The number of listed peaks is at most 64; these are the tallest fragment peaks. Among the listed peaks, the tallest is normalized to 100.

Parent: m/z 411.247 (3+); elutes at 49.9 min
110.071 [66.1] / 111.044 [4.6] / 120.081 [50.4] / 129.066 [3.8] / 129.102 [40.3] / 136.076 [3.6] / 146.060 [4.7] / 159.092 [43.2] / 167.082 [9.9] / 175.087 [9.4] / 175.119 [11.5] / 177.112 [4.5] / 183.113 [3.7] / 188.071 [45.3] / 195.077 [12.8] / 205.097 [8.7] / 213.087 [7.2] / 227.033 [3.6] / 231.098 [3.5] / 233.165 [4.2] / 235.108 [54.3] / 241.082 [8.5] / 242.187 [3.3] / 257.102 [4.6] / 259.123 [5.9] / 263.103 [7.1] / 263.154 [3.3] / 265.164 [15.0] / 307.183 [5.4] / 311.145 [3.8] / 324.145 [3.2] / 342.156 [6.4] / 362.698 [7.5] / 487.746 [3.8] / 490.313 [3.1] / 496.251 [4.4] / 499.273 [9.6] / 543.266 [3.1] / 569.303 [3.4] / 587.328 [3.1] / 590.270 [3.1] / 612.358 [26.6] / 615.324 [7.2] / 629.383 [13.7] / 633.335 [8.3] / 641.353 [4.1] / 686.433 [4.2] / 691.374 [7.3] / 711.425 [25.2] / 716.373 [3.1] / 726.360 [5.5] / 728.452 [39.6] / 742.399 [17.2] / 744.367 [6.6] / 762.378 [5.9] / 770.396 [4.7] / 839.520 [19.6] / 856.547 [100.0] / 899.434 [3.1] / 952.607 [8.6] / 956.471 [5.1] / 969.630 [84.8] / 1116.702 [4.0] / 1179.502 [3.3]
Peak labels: 175.119 [y1]; 629.383 [y5]; 728.452 [y6]; 856.547 [y7]; 969.630 [y8]; 1116.702 [y9]; 263.103 [b2]; 499.273 [y4-NH3]; 612.358 [y5-NH3]; 711.425 [y6-NH3]; 839.520 [y7-NH3]; 952.607 [y8-NH3]; 235.108 [a2]; 242.187 [int LK]; 120.081 [immonium F]
Possible identities:
- DFLKVLNRAR | 99%
Theoretical neutral mass: 1230.7197 Da
Intensity explained: 50%
Protein match: Actin-related protein 2/3 complex subunit 2 (ARPC2, O15144)
Position in protein: 272-281
Protein's organism: Homo sapiens
Observed mass: 1230.719 Da
Residues whose order the peaks leave open: L6-A9

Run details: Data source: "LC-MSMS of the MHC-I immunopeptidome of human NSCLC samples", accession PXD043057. The sample was prepared from Homo sapiens. Conditions of this sample: material: lung tumor tissue; clinical group: non-small cell lung carcinoma; extract: MHC class I immunoprecipitation (W6/32), eluted peptides. A protease was not used on the sample before the peptides were measured. Instrument used: orbitrap.